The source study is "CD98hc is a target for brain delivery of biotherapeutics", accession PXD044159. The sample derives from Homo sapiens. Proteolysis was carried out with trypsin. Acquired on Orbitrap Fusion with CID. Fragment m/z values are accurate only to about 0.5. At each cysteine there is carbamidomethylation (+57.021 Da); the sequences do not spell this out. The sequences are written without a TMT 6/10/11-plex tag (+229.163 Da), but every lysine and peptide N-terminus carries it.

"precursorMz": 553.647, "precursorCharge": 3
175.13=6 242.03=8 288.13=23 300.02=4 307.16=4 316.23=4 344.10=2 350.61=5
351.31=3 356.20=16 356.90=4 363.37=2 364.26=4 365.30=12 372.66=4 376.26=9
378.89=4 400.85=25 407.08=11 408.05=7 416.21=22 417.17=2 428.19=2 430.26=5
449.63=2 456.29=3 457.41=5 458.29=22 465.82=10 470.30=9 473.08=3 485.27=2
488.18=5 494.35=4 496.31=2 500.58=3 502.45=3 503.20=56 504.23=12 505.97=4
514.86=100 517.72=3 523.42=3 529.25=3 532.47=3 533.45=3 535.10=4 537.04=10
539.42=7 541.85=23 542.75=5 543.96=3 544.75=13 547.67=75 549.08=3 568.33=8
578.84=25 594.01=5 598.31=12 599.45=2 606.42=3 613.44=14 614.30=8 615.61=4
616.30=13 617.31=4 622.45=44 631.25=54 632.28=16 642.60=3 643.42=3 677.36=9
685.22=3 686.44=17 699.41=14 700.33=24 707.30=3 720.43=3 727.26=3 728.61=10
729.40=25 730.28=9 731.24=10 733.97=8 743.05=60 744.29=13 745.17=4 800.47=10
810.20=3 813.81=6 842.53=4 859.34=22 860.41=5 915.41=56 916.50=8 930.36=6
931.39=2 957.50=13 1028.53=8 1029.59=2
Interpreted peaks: b8^2+ at 514.86 | precursor-H2O^3+ at 547.67 | b12^2+ at 743.05 | y4 at 503.20 | b7 at 915.41 | y5 at 631.25 | b10^2+ at 622.45 | b6^2+ at 400.85 | b5 at 729.40 | b9^2+ at 578.84 | y2 at 288.13 | b2 or b7^2+ at 458.29 | y3 at 416.21 | y7 at 859.34 | b11^2+ at 686.44 | y5 isotope at 632.28 | b10-H2O^2+ at 613.44 | b4 at 616.30 | y4 isotope at 504.23 | b5^2+ at 365.30 | b4-H2O at 598.31 | b6 at 800.47 | y8^2+ at 465.82 | b5 isotope at 730.28 | b11-H2O^2+ at 677.36 | b12-H2O^2+ at 733.97 | b7 isotope at 916.50 | b8 at 1028.53 | y8 at 930.36 | y1 at 175.13 | y7 isotope at 860.41 | y6^2+ at 372.66 | b4 isotope at 617.31 | b3 at 529.25 | y8 isotope at 931.39 | b8 isotope at 1029.59 | y3 isotope at 417.17 | b4-H2O isotope at 599.45
Call: LN(deam)ASIADLQSQLR, 85% / anything else, 15%
PTMs: deamidation on N2; Formula: C68[13C]4H124N19[15N]O24; Calculated mass: 1657.9202 Da; Share of listed intensity explained: 69%; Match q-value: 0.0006; Organism: Homo sapiens